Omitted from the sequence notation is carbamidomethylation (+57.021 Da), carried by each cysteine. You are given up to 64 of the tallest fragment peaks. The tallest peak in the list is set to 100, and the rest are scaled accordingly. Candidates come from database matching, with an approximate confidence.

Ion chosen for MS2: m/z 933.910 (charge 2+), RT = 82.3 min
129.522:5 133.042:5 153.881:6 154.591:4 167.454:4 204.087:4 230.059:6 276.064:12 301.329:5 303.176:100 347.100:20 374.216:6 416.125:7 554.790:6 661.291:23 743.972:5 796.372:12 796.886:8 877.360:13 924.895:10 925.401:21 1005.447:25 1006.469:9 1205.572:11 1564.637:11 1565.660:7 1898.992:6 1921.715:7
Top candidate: CDASLDSIKTDNEDQR (fairly confident)
Formula: C72H119N23O33S | Theoretical neutral mass: 1865.8061 Da | Cleavages seen: 7 of 15 | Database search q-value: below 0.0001
Marked peaks: 303.18: y2 +QR; 661.29: y5 +NED; 877.36: y7 +TD; 1005.45: y8 +K; 1205.57: y10 +SI; 796.37: y14++; 276.06: b2 +CD; 347.10: b3 +A; 1564.64: b14; 416.13: b4-H2O; 133.04: a1; 924.90: precursor-H2O++; 925.40: precursor-NH3++

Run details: Source organism: Trichoplax sp. H2. Sample conditions: material: whole animals. The digestion used trypsin. The measurements used Q Exactive as the mass spectrometer and HCD for fragmentation.